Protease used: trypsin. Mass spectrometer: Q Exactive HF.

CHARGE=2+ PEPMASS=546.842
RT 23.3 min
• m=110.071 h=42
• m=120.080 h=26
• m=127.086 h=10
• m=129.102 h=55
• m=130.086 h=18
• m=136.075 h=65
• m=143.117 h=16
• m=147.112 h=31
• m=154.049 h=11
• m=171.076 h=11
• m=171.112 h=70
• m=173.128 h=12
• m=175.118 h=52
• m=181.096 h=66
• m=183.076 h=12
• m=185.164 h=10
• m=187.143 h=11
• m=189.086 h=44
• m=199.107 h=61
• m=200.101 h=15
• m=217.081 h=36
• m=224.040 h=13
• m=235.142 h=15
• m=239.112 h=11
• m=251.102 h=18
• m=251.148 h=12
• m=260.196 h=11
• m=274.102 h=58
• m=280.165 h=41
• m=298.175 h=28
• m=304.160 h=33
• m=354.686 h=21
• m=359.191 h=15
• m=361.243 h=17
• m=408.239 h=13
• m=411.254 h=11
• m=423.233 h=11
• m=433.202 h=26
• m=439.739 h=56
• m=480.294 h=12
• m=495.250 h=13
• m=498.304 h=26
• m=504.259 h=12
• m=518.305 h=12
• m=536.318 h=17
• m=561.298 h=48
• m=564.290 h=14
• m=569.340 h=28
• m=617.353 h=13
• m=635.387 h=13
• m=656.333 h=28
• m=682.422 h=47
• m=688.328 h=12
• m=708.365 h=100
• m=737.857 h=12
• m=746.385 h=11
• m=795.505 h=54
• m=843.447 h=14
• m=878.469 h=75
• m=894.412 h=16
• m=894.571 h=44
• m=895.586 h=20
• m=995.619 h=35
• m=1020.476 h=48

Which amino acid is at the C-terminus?
Lysine [K].

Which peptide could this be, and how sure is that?
1. PTVILAHTIK: 99%

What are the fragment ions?
147.112 -> y1, 260.196 -> y2, 361.243 -> y3, 498.304 -> y4, 569.340 -> y5, 682.422 -> y6, 795.505 -> y7, 894.571 -> y8, 995.619 -> y9, 199.107 -> b2, 298.175 -> b3, 411.254 -> b4, 129.102 -> y1-H2O, 130.086 -> y1-NH3, 480.294 -> y4-H2O, 181.096 -> b2-H2O, 280.165 -> b3-H2O, 408.239 -> b8-H2O 2+, 171.112 -> a2, 423.233 -> int(LAHT), 110.071 -> immonium H

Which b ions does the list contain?
b2, b3 and b4.